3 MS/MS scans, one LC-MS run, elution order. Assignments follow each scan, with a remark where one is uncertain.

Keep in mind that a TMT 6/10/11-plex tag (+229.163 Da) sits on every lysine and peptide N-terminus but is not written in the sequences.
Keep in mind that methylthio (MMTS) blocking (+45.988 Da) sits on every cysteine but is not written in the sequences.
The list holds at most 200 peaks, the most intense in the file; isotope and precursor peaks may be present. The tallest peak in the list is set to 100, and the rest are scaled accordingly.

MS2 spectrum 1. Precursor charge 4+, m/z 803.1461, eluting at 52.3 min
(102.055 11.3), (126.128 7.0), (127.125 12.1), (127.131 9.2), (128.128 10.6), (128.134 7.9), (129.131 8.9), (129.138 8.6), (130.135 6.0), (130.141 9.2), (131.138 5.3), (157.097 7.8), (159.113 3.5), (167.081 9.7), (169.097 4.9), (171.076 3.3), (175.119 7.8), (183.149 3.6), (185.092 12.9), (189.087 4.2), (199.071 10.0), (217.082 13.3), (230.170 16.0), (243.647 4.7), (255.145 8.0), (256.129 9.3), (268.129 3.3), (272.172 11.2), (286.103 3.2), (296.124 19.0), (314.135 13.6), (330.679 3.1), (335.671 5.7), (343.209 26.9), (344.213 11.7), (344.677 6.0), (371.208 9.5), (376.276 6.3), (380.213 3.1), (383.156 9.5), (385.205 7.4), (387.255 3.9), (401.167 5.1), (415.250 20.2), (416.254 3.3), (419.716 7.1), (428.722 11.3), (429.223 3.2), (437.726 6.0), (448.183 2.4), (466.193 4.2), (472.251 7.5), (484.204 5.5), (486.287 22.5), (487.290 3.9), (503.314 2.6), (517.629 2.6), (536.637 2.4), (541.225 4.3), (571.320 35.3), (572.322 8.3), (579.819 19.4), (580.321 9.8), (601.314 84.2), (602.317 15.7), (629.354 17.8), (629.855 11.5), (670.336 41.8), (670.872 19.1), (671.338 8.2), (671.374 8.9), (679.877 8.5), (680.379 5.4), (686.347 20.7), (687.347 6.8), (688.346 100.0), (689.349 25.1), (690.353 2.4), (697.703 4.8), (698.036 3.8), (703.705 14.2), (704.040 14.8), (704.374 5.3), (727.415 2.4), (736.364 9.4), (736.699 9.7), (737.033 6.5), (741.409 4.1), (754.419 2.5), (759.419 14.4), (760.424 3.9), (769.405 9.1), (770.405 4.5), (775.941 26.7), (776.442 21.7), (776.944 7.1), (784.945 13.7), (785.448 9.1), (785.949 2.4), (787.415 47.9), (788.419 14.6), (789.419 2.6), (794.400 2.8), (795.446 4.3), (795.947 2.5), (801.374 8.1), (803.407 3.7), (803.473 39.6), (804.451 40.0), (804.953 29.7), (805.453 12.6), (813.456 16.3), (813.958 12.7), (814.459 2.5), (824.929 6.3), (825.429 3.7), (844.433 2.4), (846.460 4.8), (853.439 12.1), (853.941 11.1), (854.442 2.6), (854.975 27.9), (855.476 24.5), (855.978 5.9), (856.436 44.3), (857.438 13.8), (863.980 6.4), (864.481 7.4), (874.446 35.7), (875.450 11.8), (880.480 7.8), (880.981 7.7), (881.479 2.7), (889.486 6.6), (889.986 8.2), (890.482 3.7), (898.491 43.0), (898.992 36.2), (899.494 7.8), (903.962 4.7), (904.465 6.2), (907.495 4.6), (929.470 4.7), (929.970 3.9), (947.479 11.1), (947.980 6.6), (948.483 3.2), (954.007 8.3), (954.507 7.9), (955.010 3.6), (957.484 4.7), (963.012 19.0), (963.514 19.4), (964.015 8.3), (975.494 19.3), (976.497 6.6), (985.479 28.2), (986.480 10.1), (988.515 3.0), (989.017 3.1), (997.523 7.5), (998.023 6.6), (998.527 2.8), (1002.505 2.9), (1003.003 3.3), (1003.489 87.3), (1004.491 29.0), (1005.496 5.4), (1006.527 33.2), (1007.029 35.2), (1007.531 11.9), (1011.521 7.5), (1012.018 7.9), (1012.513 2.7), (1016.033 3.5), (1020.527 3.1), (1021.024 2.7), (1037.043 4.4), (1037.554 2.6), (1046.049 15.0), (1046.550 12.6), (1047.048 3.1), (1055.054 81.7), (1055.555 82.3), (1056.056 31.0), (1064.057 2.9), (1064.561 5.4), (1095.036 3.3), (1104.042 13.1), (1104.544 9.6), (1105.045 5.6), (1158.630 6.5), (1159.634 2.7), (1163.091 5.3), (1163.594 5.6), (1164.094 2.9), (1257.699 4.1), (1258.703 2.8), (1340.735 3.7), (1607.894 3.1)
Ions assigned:
175.119 → y1 +R
272.172 → y2 +P
343.209 → y3 +A
472.251 → y4 +E
571.320 → y5 +V
686.347 → y6 +D
801.374 → y7 +D
1158.630 → y8 +K
579.819 → y8++
1257.699 → y9 +V
629.354 → y9++
824.929 → y12++ +PIT(+79.97)
853.439 → y13++ +G
903.962 → y14++ +T
947.479 → y15++ +S
1104.042 → y18++ +PSE
736.364 → y18+++
415.250 → b2 +NA
486.287 → b3 +A
601.314 → b4 +D
688.346 → b5 +S
787.415 → b6 +V
874.446 → b7 +S
1003.489 → b8 +E
255.145 → y2-NH3
1340.735 → y10-H3PO4
670.872 → y10-H3PO4++
727.415 → y11-H3PO4++
775.941 → y12-H3PO4++
1607.894 → y13-H3PO4
844.433 → y13-H2O++
854.975 → y14-H3PO4++
898.491 → y15-H3PO4++
963.012 → y16-H3PO4++
1006.527 → y17-H3PO4++
1055.054 → y18-H3PO4++
1095.036 → y18-H2O++
1163.091 → y20-H3PO4++
670.336 → b5-H2O
769.405 → b6-H2O
856.436 → b7-H2O
985.479 → b8-H2O
387.255 → a2
759.419 → a6
975.494 → a8
157.097 → internal PS-CO
167.081 → internal PS-H2O
169.097 → internal AP
171.076 → internal ST-H2O
185.092 → internal PS
189.087 → internal ST
199.071 → internal SE-H2O
217.082 → internal SE
256.129 → internal TGP
296.124 → internal SEP-H2O
314.135 → internal SEP
401.167 → internal SEPS
963.514 → internal PIT(+79.97)VKD
102.055 → immonium E
230.170 → tag ion
126.128 → reporter
127.125 → reporter
127.131 → reporter
128.128 → reporter
128.134 → reporter
129.131 → reporter
129.138 → reporter
130.135 → reporter
130.141 → reporter
131.138 → reporter
344.213 → y3 isotope
416.254 → b2 isotope
487.290 → b3 isotope
572.322 → y5 isotope
580.321 → y8++ isotope
602.317 → b4 isotope
629.855 → y9++ isotope
671.338 → b5-H2O isotope
671.374 → y10-H3PO4++ isotope
687.347 → y6 isotope
689.349 → b5 isotope
690.353 → b5 2nd isotope
736.699 → y18+++ isotope
737.033 → y18+++ 2nd isotope
760.424 → a6 isotope
770.405 → b6-H2O isotope
776.442 → y12-H3PO4++ isotope
776.944 → y12-H3PO4++ 2nd isotope
788.419 → b6 isotope
789.419 → b6 2nd isotope
825.429 → y12++ isotope
853.941 → y13++ isotope
854.442 → y13++ 2nd isotope
855.476 → y14-H3PO4++ isotope
855.978 → y14-H3PO4++ 2nd isotope
857.438 → b7-H2O isotope
875.450 → b7 isotope
898.992 → y15-H3PO4++ isotope
899.494 → y15-H3PO4++ 2nd isotope
904.465 → y14++ isotope
947.980 → y15++ isotope
948.483 → y15++ 2nd isotope
976.497 → a8 isotope
986.480 → b8-H2O isotope
1004.491 → b8 isotope
1005.496 → b8 2nd isotope
1007.029 → y17-H3PO4++ isotope
1007.531 → y17-H3PO4++ 2nd isotope
1055.555 → y18-H3PO4++ isotope
1056.056 → y18-H3PO4++ 2nd isotope
1104.544 → y18++ isotope
1105.045 → y18++ 2nd isotope
1159.634 → y8 isotope
1163.594 → y20-H3PO4++ isotope
1164.094 → y20-H3PO4++ 2nd isotope
1258.703 → y9 isotope
Candidate peptides: {"NAADSVSEPSESTGPIT(+79.97)VKDDVEAPR": 0.90, "NAADSVSEPSEST(+79.97)GPITVKDDVEAPR": 0.10}
Localization is not certain.

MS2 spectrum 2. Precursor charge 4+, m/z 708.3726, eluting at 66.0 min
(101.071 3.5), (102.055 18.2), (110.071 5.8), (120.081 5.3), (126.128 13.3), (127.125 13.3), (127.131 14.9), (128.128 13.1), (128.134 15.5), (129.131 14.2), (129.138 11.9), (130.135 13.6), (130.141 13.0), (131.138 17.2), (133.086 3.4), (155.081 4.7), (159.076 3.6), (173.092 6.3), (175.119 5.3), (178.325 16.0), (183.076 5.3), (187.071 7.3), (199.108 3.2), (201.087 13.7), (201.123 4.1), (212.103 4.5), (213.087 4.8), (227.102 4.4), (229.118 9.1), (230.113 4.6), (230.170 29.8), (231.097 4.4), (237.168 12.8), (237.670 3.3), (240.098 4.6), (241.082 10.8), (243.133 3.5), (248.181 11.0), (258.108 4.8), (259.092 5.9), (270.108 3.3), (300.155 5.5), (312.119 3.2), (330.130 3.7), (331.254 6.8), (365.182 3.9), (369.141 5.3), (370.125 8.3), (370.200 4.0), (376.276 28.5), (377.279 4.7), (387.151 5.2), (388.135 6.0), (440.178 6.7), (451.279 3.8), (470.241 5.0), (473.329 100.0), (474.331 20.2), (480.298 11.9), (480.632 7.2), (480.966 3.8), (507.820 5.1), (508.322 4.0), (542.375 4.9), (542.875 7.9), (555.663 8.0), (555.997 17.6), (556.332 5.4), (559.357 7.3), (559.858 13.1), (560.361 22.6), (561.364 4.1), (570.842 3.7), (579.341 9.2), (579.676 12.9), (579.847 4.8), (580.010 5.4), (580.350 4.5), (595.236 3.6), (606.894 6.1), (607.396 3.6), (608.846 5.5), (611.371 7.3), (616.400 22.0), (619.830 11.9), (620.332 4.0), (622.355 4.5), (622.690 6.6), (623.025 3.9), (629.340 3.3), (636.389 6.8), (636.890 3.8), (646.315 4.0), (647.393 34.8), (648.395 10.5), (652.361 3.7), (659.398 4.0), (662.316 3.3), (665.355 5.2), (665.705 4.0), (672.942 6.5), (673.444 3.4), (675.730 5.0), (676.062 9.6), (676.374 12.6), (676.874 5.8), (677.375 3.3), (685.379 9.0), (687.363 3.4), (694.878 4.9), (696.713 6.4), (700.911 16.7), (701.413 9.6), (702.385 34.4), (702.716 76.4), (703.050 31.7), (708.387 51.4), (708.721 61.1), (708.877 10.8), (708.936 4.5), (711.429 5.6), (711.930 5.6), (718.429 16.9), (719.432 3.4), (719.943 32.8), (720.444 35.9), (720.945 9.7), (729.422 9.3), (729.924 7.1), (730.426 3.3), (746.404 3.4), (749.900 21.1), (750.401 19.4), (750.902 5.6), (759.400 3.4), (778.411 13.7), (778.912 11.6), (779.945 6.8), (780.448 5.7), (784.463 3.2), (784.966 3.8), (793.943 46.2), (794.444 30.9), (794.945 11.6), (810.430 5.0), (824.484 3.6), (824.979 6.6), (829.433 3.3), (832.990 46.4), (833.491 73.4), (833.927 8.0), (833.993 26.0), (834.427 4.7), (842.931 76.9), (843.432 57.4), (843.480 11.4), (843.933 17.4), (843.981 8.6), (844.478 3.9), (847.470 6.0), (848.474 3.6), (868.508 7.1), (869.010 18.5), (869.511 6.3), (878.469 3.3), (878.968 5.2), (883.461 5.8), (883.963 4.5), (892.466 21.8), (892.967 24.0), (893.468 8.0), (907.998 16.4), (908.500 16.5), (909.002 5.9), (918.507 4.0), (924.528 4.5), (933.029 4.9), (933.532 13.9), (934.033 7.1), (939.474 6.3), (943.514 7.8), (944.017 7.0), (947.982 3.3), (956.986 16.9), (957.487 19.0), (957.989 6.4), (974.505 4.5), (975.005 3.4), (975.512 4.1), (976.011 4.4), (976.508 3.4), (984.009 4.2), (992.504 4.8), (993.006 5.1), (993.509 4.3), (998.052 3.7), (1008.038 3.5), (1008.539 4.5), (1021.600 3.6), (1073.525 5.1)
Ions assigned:
376.276 → y1 +K
473.329 → y2 +P
237.168 → y2++
560.361 → y3 +S
647.393 → y4 +S
718.429 → y5 +A
847.470 → y6 +E
918.507 → y7 +A
685.379 → b9++
749.900 → b10++ +E
778.411 → b11++ +G
842.931 → b12++ +E
892.466 → b13++ +V
956.986 → b14++ +E
992.504 → b15++ +A
451.279 → b5-H3PO4++
507.820 → b6-H3PO4++
619.830 → b8-H2O++
636.389 → b9-H3PO4++
676.374 → b9-H2O++
700.911 → b10-H3PO4++
729.422 → b11-H3PO4++
793.943 → b12-H3PO4++
833.927 → b12-H2O++
843.480 → b13-H3PO4++
883.461 → b13-H2O++
907.998 → b14-H3PO4++
947.982 → b14-H2O++
943.514 → b15-H3PO4++
1008.038 → b16-H3PO4++
300.155 → internal LEG
312.119 → internal EAE-H2O
330.130 → internal EAE
102.055 → immonium E
230.170 → tag ion
126.128 → reporter
127.125 → reporter
127.131 → reporter
128.128 → reporter
128.134 → reporter
129.131 → reporter
129.138 → reporter
130.135 → reporter
130.141 → reporter
131.138 → reporter
237.670 → y2++ isotope
377.279 → y1 isotope
474.331 → y2 isotope
508.322 → b6-H3PO4++ isotope
561.364 → y3 isotope
620.332 → b8-H2O++ isotope
636.890 → b9-H3PO4++ isotope
648.395 → y4 isotope
676.874 → b9-H2O++ isotope
677.375 → b9-H2O++ 2nd isotope
701.413 → b10-H3PO4++ isotope
719.432 → y5 isotope
729.924 → b11-H3PO4++ isotope
730.426 → b11-H3PO4++ 2nd isotope
750.401 → b10++ isotope
750.902 → b10++ 2nd isotope
778.912 → b11++ isotope
794.444 → b12-H3PO4++ isotope
794.945 → b12-H3PO4++ 2nd isotope
834.427 → b12-H2O++ isotope
843.432 → b12++ isotope
843.933 → b12++ 2nd isotope
843.981 → b13-H3PO4++ isotope
844.478 → b13-H3PO4++ 2nd isotope
848.474 → y6 isotope
883.963 → b13-H2O++ isotope
892.967 → b13++ isotope
893.468 → b13++ 2nd isotope
908.500 → b14-H3PO4++ isotope
909.002 → b14-H3PO4++ 2nd isotope
944.017 → b15-H3PO4++ isotope
957.487 → b14++ isotope
957.989 → b14++ 2nd isotope
993.006 → b15++ isotope
993.509 → b15++ 2nd isotope
1008.539 → b16-H3PO4++ isotope
Candidate peptides: {"SSKAS(+79.97)LGSLEGEVEAEASSPK": 0.45, "S(+79.97)SKASLGSLEGEVEAEASSPK": 0.35, "SS(+79.97)KASLGSLEGEVEAEASSPK": 0.15, "SSKASLGS(+79.97)LEGEVEAEASSPK": 0.05}
Localization is not certain.

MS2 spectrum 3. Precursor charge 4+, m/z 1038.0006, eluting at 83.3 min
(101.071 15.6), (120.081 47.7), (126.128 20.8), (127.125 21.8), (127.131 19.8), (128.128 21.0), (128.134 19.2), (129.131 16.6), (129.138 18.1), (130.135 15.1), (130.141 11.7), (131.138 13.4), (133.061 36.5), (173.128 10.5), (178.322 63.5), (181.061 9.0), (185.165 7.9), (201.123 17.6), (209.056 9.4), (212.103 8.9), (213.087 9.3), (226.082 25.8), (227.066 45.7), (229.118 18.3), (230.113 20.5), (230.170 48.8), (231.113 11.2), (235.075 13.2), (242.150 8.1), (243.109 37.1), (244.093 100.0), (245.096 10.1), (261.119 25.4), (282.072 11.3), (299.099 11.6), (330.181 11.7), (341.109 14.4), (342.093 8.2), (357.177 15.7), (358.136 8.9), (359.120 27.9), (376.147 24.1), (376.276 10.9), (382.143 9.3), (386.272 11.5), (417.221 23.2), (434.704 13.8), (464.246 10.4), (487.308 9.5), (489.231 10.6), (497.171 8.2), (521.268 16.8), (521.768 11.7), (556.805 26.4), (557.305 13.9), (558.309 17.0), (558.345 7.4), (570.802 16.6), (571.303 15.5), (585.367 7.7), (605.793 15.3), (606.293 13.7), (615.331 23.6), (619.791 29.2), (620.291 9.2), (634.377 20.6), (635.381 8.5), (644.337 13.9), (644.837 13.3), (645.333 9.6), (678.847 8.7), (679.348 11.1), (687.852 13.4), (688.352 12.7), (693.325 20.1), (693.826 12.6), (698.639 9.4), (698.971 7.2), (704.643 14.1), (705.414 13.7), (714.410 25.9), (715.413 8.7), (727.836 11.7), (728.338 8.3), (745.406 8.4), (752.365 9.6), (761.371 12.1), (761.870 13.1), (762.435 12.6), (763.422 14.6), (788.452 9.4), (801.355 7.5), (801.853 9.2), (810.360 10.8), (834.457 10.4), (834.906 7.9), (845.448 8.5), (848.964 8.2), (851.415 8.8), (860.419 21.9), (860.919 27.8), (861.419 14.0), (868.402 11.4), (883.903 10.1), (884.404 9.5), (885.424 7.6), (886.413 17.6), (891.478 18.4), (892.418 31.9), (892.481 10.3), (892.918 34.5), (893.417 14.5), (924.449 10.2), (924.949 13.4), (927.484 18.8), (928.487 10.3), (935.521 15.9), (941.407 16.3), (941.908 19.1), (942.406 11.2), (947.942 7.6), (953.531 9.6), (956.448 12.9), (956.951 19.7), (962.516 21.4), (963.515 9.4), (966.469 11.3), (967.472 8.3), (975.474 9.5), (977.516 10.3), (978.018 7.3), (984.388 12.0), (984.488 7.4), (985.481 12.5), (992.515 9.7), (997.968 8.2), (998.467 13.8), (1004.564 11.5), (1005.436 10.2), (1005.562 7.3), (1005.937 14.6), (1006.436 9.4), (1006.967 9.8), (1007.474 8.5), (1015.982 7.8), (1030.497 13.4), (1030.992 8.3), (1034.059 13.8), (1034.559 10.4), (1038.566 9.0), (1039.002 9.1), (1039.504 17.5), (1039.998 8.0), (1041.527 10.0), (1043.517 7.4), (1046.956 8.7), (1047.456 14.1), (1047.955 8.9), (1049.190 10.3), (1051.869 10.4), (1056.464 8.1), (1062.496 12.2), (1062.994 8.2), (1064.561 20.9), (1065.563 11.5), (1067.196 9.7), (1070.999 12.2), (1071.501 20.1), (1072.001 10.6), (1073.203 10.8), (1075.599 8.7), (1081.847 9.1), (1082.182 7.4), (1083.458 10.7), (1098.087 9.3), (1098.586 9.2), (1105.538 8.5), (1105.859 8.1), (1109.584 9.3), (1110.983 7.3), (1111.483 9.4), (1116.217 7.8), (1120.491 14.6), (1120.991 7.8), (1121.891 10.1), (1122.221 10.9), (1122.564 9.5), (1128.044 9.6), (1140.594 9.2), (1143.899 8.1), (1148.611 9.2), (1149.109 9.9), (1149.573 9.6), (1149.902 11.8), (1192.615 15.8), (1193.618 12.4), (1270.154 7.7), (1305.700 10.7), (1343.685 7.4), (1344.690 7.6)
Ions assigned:
417.221 → y3 +QNR
845.448 → y7
992.515 → y8 +F
848.964 → y12++
977.516 → y14++ +QE
1034.059 → y15++ +I
1098.087 → y16++ +Q
1148.611 → y17++ +T
1270.154 → y19++ +DQ
1343.685 → y20++ +F
558.309 → b4
615.331 → b5 +G
1149.573 → b10
885.424 → b8-H2O
886.413 → b8-NH3
984.488 → b9-H2O
985.481 → b9-NH3
101.071 → immonium Q
120.081 → immonium F
230.170 → tag ion
126.128 → reporter
127.125 → reporter
127.131 → reporter
128.128 → reporter
128.134 → reporter
129.131 → reporter
129.138 → reporter
130.135 → reporter
130.141 → reporter
131.138 → reporter
978.018 → y14++ isotope
1034.559 → y15++ isotope
1098.586 → y16++ isotope
1149.109 → y17++ isotope
Candidate peptides: {"AGAEGSSNVFS(+79.97)M(+15.99)FDQTQIQEFKEAFTVIDQNR": 0.55, "AGAEGSSNVFSM(+15.99)FDQT(+79.97)QIQEFKEAFTVIDQNR": 0.20, "AGAEGS(+79.97)SNVFSM(+15.99)FDQTQIQEFKEAFTVIDQNR": 0.05, "AGAEGSS(+79.97)NVFSM(+15.99)FDQTQIQEFKEAFTVIDQNR": 0.05}
Localization is not certain.

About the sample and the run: This one is from Mus musculus. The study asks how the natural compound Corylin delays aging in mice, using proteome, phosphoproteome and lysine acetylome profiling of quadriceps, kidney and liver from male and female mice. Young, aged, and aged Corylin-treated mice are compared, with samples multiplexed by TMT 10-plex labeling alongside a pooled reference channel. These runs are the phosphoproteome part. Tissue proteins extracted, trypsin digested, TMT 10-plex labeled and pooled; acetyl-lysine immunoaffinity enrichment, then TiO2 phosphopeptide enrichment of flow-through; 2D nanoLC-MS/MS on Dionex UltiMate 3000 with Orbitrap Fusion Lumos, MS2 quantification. Conditions of this sample: strain: C57BL/6J; material: quadriceps muscle; extract: TiO2 phosphopeptide enrichment (acetyl-lysine flow-through); sex: male; mixed groups: young, aged, aged + Corylin, pooled reference. The enzyme used for digestion was trypsin. Instrument: Orbitrap Fusion Lumos.